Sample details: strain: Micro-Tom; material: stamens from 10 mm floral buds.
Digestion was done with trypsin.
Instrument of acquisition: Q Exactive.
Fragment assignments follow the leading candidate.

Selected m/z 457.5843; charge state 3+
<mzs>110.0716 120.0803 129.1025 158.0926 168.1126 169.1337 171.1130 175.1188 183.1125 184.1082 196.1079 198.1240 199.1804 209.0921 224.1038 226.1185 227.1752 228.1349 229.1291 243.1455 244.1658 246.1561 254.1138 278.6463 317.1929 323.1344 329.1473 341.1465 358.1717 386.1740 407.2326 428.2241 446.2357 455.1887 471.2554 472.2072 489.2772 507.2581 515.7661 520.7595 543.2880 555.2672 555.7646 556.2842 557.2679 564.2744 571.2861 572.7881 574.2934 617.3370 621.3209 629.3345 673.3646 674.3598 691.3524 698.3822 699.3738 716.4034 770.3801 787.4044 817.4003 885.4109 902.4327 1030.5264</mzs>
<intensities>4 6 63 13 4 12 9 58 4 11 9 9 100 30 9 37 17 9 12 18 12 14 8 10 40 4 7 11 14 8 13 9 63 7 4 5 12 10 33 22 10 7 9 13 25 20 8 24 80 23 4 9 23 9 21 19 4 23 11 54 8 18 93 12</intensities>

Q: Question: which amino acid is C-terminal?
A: It is arginine (R).

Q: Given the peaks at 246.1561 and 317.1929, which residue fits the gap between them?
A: The separation is 71.0368, consistent with alanine (A) at residue mass 71.0371.

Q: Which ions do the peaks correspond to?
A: 175.1188 = y1 +R | 246.1561 = y2 +A | 317.1929 = y3 +A | 446.2357 = y4 +E | 574.2934 = y5 +Q | 673.3646 = y6 +V | 787.4044 = y7 +N | 902.4327 = y8 +D | 1030.5264 = y9 +K | 515.7661 = y9²⁺ | 572.7881 = y10²⁺ +N | 629.3345 = y11²⁺ +I | 227.1752 = b2 +II | 698.3822 = b6 | 158.0926 = y1-NH3 | 229.1291 = y2-NH3 | 428.2241 = y4-H2O | 556.2842 = y5-H2O | 557.2679 = y5-NH3 | 278.6463 = y5-H2O²⁺ | 770.3801 = y7-NH3 | 885.4109 = y8-NH3 | 507.2581 = y9-NH3²⁺ | 564.2744 = y10-NH3²⁺ | 199.1804 = a2 | 228.1349 = int(IN) | 243.1455 = int(NK) | 329.1473 = int(DNV) | 358.1717 = int(NKD) | 471.2554 = int(INKD)

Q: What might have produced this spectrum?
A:
- IINKDNVQEAAR [99%]

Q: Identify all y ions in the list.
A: y1, y2, y3, y4, y5, y6, y7, y8, y9, y10 and y11.

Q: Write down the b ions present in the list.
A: b2 and b6.

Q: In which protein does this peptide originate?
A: Glucose-1-phosphate adenylyltransferase small subunit, chloroplastic (Q42882), residues 484 to 495 (shared; other genes: 1).

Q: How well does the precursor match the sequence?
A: The calculated m/z is 457.5844, so the error is -0.2 ppm.